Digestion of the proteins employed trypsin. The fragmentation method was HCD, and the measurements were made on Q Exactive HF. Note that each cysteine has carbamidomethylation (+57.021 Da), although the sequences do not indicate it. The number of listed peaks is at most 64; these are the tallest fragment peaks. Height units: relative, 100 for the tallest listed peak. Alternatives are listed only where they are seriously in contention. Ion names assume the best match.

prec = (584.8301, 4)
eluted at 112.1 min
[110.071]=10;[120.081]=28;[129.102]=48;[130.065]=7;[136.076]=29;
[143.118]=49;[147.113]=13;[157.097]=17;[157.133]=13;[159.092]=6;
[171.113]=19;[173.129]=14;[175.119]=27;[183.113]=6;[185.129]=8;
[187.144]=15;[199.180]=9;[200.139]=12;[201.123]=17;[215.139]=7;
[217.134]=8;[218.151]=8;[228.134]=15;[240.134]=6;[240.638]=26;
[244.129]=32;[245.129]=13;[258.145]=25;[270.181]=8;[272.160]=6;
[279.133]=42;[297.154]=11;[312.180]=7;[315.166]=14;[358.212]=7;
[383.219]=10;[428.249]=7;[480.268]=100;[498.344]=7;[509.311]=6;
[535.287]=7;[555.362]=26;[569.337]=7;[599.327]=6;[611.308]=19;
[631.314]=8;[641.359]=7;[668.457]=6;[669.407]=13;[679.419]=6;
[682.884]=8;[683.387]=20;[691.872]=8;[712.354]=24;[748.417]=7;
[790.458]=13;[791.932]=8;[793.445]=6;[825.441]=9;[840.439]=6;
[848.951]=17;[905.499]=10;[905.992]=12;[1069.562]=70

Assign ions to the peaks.
| m/z | ion |
|---|---|
| 175.119 | y1 +R |
| 312.180 | y2 +H |
| 383.219 | y3 +A |
| 480.268 | y4 +P |
| 240.638 | y4++ |
| 611.308 | y5 +M |
| 712.354 | y6 +T |
| 825.441 | y7 +L |
| 1069.562 | y9 +PF |
| 535.287 | y9++ |
| 599.327 | y10++ +K |
| 691.872 | y12++ +NA |
| 748.417 | y13++ +L |
| 791.932 | y14++ +S |
| 848.951 | y15++ +N |
| 905.499 | y16++ +L |
| 157.097 | b2 +VG |
| 270.181 | b3 +L |
| 840.439 | y15-NH3++ |
| 509.311 | b6-H2O |
| 129.102 | a2 |
| 143.118 | internal GL-CO |
| 171.113 | internal GL |
| 173.129 | internal LS-CO |
| 183.113 | internal LS-H2O |
| 187.144 | internal LT-CO |
| 200.139 | internal AK |
| 201.123 | internal LS |
| 215.139 | internal LT |
| 217.134 | internal PF-CO |
| 228.134 | internal LN |
| 240.134 | internal GLS-H2O |
| 245.129 | internal PF |
| 258.145 | internal GLS |
| 297.154 | internal LNS-H2O |
| 315.166 | internal LNS |
| 358.212 | internal PFL |
| 428.249 | internal LLNS |
| 110.071 | Imm-H |
| 120.081 | Imm-F |

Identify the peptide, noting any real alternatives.
1. VGLSGLLNSLNAKPFLTMPAHR [0.99]

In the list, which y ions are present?
y1, y2, y3, y4, y5, y6, y7, y9, y10, y12, y13, y14, y15 and y16.

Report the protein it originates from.
Scavenger receptor class B member 1 (GEV33_013667, A0A8J6H772), residues 208 to 229.

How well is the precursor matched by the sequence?
The expected m/z is 584.8281, making the error +3.4 ppm.

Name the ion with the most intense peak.
You are looking at y4 at m/z 480.268, which corresponds to the last 4 residues (PAHR), charge 1+.